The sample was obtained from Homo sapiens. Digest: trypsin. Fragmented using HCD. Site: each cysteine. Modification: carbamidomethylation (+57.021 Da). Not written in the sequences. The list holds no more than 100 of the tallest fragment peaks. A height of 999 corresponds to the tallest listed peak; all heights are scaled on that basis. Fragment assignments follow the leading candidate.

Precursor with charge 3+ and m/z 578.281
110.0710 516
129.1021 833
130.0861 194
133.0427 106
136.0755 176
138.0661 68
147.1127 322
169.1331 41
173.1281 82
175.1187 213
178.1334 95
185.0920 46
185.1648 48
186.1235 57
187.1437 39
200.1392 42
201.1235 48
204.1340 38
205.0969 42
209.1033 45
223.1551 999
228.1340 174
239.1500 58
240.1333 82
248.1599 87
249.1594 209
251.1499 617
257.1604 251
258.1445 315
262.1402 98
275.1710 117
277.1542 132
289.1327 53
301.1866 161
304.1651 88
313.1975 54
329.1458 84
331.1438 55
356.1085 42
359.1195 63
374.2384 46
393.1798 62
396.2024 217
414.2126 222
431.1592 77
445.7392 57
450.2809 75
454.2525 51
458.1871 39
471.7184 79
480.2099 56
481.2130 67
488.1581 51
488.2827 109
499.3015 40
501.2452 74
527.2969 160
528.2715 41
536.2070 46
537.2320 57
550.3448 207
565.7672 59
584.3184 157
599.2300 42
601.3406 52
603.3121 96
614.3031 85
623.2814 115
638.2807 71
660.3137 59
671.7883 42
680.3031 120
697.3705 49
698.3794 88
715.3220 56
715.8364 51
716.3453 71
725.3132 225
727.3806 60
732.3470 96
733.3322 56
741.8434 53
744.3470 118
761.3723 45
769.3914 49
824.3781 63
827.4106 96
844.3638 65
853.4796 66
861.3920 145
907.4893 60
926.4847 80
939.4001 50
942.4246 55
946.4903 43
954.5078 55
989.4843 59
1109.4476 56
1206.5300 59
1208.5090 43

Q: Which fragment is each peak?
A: y1 +K = 147.1127, y2 +Q = 275.1710, y3 +V = 374.2384, y4 +N = 488.2827, y5 +D = 603.3121, y6 +E = 732.3470, y7 +E = 861.3920, y8 +K = 989.4843, y10 +GC = 1206.5300, y11^2+ +L = 660.3137, y12^2+ +Y = 741.8434, b2 +HI = 251.1499, b3 +Y = 414.2126, b4 +L = 527.2969, b5 +G = 584.3184, b6 +C = 744.3470, b8^2+ +KE = 501.2452, b9^2+ +E = 565.7672, b10^2+ +D = 623.2814, b11^2+ +N = 680.3031, y1-H2O = 129.1021, y1-NH3 = 130.0861, y2-H2O = 257.1604, y2-NH3 = 258.1445, y6-NH3 = 715.3220, y7-NH3 = 844.3638, y12-NH3^2+ = 733.3322, b3-H2O = 396.2024, b11-NH3^2+ = 671.7883, a2 = 223.1551, a4 = 499.3015, VQ-CO internal = 200.1392, VQ internal = 228.1340, IY-CO internal = 249.1594, IY internal = 277.1542, CK internal = 289.1327, DNV internal = 329.1458, LGC internal = 331.1438, EDN internal = 359.1195, EDNV internal = 458.1871, EEDN internal = 488.1581, H immonium = 110.0710, C(cam) immonium = 133.0427, Y immonium = 136.0755

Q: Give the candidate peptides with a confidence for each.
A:
  HIYLGCKEEDNVQK (very strong)

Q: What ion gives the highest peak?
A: mz=223.1551; ion=a2; description=the first 2 residues (HI), charge 1+, minus CO

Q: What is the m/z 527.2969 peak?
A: Ion: b4. m/z: 527.2969. Corresponds to the first 4 residues (HIYL), charge 1+.